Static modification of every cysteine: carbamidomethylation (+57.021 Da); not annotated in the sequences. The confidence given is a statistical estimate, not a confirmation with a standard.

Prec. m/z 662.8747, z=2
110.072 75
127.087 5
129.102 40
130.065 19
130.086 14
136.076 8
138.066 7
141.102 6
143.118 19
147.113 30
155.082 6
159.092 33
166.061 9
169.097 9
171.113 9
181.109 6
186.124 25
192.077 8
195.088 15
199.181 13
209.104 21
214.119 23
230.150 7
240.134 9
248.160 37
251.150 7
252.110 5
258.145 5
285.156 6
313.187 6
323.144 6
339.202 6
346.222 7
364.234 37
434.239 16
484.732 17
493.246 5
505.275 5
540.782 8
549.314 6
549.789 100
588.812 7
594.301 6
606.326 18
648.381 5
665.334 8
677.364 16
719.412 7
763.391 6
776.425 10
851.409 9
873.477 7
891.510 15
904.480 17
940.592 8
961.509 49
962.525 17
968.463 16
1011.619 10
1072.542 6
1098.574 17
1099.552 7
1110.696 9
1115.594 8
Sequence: LLHGQVATAWTK
Assignment confidence: 99%
Modified residues: none; Molecular formula: C61H97N17O16; Theoretical neutral mass: 1323.7299 Da; Mass error: +3.7 ppm; Matched intensity: 66%; Bond coverage: 10 of 11; Species: Anaerostipes caccae; Measured neutral mass: 1323.735 Da; Order not shown by the fragments: none
Ions assigned: y1 +K (147.113), y2 +T (248.160), y3 +W (434.239), y4 +A (505.275), y5 +T (606.326), y6 +A (677.364), y7 +V (776.425), y8 +Q (904.480), y9 +G (961.509), y10 +H (1098.574), y10^2+ (549.789), b3 +LLH (364.234), b5 +GQ (549.314), b6 +V (648.381), b7 +A (719.412), b9 +TA (891.510), y1-18 (129.102), y1-17 (130.086), y2-18 (230.150), y10-18^2+ (540.782), b3-18 (346.222), a2 (199.181), VA-28 internal (143.118), VA internal (171.113), HG internal (195.088), LH internal (251.150), GQV internal (285.156), HGQ internal (323.144), imm. H (110.072), imm. W (159.092)

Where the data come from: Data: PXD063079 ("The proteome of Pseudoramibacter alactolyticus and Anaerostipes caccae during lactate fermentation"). Species listed for the study: Anaerostipes caccae and Pseudoramibacter alactolyticus. Sample conditions: material: cells; time: mid-exponential phase. Enzyme: trypsin. For these measurements the instrument was Q Exactive and fragmentation was done by HCD.